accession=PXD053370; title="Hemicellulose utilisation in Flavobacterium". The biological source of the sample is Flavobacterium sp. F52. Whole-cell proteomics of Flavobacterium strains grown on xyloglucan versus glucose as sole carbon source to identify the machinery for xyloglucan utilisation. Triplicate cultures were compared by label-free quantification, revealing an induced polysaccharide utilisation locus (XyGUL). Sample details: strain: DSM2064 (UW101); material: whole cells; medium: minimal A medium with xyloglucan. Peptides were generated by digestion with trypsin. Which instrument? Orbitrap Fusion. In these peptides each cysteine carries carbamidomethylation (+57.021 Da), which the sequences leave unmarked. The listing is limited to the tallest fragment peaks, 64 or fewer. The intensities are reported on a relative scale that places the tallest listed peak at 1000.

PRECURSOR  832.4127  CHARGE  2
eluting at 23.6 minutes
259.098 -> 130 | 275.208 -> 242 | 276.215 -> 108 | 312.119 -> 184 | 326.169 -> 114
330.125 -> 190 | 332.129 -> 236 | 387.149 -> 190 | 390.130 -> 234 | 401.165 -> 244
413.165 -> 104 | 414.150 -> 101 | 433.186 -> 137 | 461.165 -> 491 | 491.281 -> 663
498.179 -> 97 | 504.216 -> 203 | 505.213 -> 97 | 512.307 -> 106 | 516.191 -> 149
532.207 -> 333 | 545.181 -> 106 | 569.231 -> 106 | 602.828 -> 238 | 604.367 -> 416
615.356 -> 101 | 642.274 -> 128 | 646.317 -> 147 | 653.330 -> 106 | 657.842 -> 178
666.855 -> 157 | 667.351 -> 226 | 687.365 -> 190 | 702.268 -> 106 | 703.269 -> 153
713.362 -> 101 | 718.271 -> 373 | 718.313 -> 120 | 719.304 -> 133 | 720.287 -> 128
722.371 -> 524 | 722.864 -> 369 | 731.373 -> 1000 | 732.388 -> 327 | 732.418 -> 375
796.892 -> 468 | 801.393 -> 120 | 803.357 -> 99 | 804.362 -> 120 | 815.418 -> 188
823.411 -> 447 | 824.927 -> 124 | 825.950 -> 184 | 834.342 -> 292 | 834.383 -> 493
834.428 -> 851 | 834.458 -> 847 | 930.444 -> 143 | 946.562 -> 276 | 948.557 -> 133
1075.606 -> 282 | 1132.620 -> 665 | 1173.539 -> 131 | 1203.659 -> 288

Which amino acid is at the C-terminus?
Residue: lysine (K).

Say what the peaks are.
275.208 y2+ | 491.281 y4+ | 604.367 y5+ | 732.418 y6+ | 946.562 y8+ | 1075.606 y9+ | 1132.620 y10+ | 1203.659 y11+ | 666.855 y12++ | 731.373 y13++ | 796.892 y14++ | 332.129 b3+ | 461.165 b4+ | 532.207 b5+ | 718.271 b7+ | 1173.539 b11+ | 657.842 y12-H2O++ | 722.371 y13-H2O++ | 722.864 y13-NH3++ | 504.216 a5+ | 823.411 prec-H2O++ | 387.149 int(EEAG) | 390.130 int(MEE) | 667.351 y12++ iso1

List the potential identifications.
AMEEAGEITQITDKK
Estimated confidence: near certain

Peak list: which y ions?
y2, y4, y5, y6, y8, y9, y10, y11, y12, y13 and y14.